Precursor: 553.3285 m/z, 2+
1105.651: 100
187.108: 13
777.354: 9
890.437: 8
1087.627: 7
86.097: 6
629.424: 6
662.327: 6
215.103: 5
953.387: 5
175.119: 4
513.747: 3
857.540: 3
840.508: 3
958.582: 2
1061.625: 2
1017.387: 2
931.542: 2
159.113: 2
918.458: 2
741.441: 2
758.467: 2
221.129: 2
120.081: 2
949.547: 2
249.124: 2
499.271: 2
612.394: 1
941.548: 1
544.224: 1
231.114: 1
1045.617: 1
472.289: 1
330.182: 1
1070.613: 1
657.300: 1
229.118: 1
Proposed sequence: FTVEGIKRR
Probability correct: 0.99
Mods: none
Molecular formula: C49H84N16O13
Theoretical neutral mass: 1104.6404 Da
Explained intensity: 66%
Cleavages seen: 5 of 8
Protein: DNA dC->dU-editing enzyme APOBEC-3C (APOBEC3C, Q9NRW3)
Protein's organism: Homo sapiens
Residues the ladder does not order: G5-R8
Peaks accounted for:
86.10: imm(L/I)
120.08: imm(F)
175.12: y1
221.13: a2
231.11: b2-H2O
249.12: b2
330.18: b3-H2O
612.39: y5-NH3
629.42: y5
741.44: y6-NH3
758.47: y6
840.51: y7-NH3
857.54: y7
931.54: b8
941.55: y8-NH3
958.58: y8
1105.65: precursor

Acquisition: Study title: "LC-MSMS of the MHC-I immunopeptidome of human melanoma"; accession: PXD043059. The sample was obtained from Homo sapiens. Conditions of this sample: extract: MHC class I immunoprecipitated peptides. Enzyme field: none; sample not digested. MS instrument: orbitrap.